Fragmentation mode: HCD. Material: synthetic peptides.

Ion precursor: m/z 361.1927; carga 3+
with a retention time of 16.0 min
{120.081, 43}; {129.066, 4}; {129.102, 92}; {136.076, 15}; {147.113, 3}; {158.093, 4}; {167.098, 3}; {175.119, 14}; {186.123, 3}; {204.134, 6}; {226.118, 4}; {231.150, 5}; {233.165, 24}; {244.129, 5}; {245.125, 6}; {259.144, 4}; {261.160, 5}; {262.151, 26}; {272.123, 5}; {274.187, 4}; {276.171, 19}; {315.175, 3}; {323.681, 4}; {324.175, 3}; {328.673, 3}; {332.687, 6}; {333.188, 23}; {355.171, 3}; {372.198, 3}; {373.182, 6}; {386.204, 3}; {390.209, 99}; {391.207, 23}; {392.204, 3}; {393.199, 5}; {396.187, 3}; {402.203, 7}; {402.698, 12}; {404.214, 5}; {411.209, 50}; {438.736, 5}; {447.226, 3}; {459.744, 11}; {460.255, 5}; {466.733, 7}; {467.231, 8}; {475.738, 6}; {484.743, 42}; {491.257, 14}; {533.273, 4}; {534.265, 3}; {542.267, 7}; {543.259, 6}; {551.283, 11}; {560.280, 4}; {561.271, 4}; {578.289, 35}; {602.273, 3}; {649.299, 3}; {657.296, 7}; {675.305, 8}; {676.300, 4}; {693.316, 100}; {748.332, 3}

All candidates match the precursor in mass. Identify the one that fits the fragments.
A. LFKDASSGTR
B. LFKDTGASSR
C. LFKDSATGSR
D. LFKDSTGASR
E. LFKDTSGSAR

Best fit: D
b and y ion matches: 9 for A, 7 for B, 8 for C, 11 for D and 9 for E.

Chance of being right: 0.99
Assignments: y7+ (693.316), y4+ (390.209), y8++ (411.209), immonium F (120.081), y9++ (484.743), y6+ (578.289), y2+ (262.151), a2+ (233.165), y3+ (333.188), int. FK (276.171), y1+ (175.119), y5+ (491.257), y8-NH3++ (402.698), y7-H2O+ (675.305), b8-NH3++ (402.203), y2-NH3+ (245.125), y9-H2O++ (475.738), y4-NH3+ (373.182), b4-NH3++ (244.129), b2+ (261.160), y6-H2O+ (560.280), y1-NH3+ (158.093), int. GA (129.066), y3++ (167.098), y3-H2O+ (315.175), y4-H2O+ (372.198), b3-H2O++ (186.123)